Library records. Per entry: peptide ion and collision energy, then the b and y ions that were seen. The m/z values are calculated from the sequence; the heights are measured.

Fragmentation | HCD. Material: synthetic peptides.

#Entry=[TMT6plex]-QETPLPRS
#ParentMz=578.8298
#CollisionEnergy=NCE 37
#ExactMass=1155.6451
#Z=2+
m/z (Th)	INTENSITY	label
895.509	60	b6
798.456	999	b5
685.372	80	b4
670.388	460	y6
588.319	859	b3
569.341	330	y5
526.309	250	b7^2+
487.271	539	b2
359.204	160	y3
358.229	340	b1

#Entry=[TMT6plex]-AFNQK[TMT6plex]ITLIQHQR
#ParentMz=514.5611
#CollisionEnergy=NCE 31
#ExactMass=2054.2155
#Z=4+
m/z (Th)	INTENSITY	label
895.511	571	y7
808.500	143	b10^2+
794.463	571	y6
744.471	143	b9^2+
687.929	856	b8^2+
681.379	714	y5
631.387	714	b7^2+
580.863	571	b6^2+
568.295	999	y4
562.319	285	b3
448.276	285	b2
440.236	714	y3
303.178	285	y2
175.119	714	y1

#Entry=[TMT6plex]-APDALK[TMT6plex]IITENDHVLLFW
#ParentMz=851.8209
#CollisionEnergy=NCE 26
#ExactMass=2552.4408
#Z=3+
m/z (Th)	INTENSITY	label
1101.649	43	b16^2+
1045.107	43	b15^2+
988.565	85	b14^2+
939.030	85	b13^2+
870.501	85	b12^2+
755.966	21	b10^2+
697.408	999	b5
640.921	43	b8^2+
584.379	21	b7^2+
578.334	43	y4
513.287	43	b3
352.166	106	y2
301.207	21	b1

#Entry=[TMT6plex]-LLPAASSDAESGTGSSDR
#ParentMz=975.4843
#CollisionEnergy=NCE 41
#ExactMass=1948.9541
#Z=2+
m/z (Th)	INTENSITY	label
1494.630	70	y16
1397.578	10	y15
1326.540	20	y14
1255.503	20	y13
1168.471	10	y12
1081.439	10	y11
984.556	30	b8
966.412	210	y10
895.375	20	y9
782.497	20	b6
766.333	140	y8
695.465	40	b5
679.301	40	y7
624.428	70	b4
622.279	20	y6
553.391	20	b3
521.231	40	y5
464.210	20	y4
456.338	370	b2
377.178	20	y3
343.254	999	b1
290.146	30	y2
175.119	280	y1

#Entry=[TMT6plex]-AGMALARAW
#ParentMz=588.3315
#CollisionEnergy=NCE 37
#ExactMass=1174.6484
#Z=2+
m/z (Th)	INTENSITY	label
875.456	430	y8
818.434	90	y7
744.428	390	b6
687.394	170	y6
673.390	849	b5
616.357	90	y5
560.306	999	b4
503.272	70	y4
489.269	350	b3
486.287	80	b8^2+
450.768	759	b7^2+
432.235	60	y3
358.229	140	b2
301.207	230	b1
276.134	210	y2
205.097	330	y1

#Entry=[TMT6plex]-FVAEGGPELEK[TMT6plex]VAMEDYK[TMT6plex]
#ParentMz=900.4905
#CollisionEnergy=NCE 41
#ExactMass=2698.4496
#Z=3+
m/z (Th)	INTENSITY	label
1258.652	40	b10
1129.609	50	b9
1084.555	100	y7
1016.525	100	b8
985.486	220	y6
914.449	120	y5
857.993	50	b12^2+
842.473	60	y10^2+
808.458	100	b11^2+
790.430	230	b6
785.931	60	y9^2+
783.409	70	y4
733.408	160	b5
721.410	50	y8^2+
676.387	300	b4
654.366	160	y3
547.344	370	b3
539.339	819	y2
476.307	549	b2
377.239	999	b1
376.276	400	y1

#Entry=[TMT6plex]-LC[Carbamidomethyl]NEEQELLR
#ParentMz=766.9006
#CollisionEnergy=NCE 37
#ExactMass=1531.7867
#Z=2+
m/z (Th)	INTENSITY	label
1245.598	140	b8
1190.547	350	y9
1132.514	480	b7
1030.516	210	y8
1003.472	330	b6
916.473	80	y7
875.413	420	b5
787.431	220	y6
746.370	410	b4
658.388	280	y5
617.328	210	b3
503.285	230	b2
401.287	360	y3
343.254	440	b1
288.203	70	y2
175.119	999	y1

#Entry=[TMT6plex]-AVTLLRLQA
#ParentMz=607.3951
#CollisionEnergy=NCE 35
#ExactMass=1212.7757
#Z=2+
m/z (Th)	INTENSITY	label
913.583	605	y8
814.515	636	y7
727.492	454	b5
713.467	151	y6
614.407	999	b4
600.383	272	y5
562.871	515	b8^2+
501.323	726	b3
498.842	212	b7^2+
487.299	151	y4
442.300	818	b6^2+
400.276	424	b2
301.207	787	b1
218.114	212	y2

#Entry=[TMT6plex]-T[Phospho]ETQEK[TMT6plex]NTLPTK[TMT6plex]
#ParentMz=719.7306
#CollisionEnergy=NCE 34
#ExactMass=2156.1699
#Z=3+
m/z (Th)	INTENSITY	label
902.551	60	y6
898.376	20	b5
874.004	130	y11^2+
809.482	100	y10^2+
792.408	80	b9^2+
788.508	70	y5
758.959	60	y9^2+
735.866	40	b8^2+
694.929	60	y8^2+
685.342	70	b7^2+
630.408	170	y7^2+
628.320	50	b6^2+
574.376	999	y3
540.227	30	b2
477.323	70	y2
411.184	120	b1
376.276	200	y1
287.692	40	y3^2+

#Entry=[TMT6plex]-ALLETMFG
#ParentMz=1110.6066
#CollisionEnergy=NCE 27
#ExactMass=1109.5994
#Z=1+
m/z (Th)	INTENSITY	label
1035.575	599	b7
888.506	999	b6
757.466	809	b5
656.418	909	b4
527.375	539	b3
414.291	440	b2
354.148	20	y3
301.207	190	b1

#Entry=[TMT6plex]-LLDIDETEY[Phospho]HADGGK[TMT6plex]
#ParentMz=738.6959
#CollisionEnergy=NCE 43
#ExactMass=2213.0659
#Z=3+
m/z (Th)	INTENSITY	label
1401.639	30	b9
1158.609	160	b8
1029.567	140	b7
928.519	280	b6
813.442	160	y6
799.476	619	b5
684.449	230	b4
676.383	749	y5
643.784	30	y9^2+
605.346	729	y4
571.365	999	b3
528.739	80	y7^2+
490.319	879	y3
456.338	240	b2
433.297	160	y2
407.224	160	y6^2+
376.276	390	y1
343.254	500	b1

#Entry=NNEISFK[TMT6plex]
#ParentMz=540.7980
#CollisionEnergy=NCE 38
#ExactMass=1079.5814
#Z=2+
m/z (Th)	INTENSITY	label
852.503	100	y5
723.460	340	y4
610.376	999	y3
523.344	290	y2
376.276	430	y1
358.136	410	b3
229.093	490	b2

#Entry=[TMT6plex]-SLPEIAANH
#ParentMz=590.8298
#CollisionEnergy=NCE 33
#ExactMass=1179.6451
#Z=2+
m/z (Th)	INTENSITY	label
1025.583	340	b8
911.540	330	b7
840.503	370	b6
769.466	320	b5
751.373	40	y7
656.382	490	b4
527.339	10	b3
525.278	40	y5
430.286	370	b2
412.194	120	y4
341.157	170	y3
317.202	100	b1
270.120	410	y2
156.077	999	y1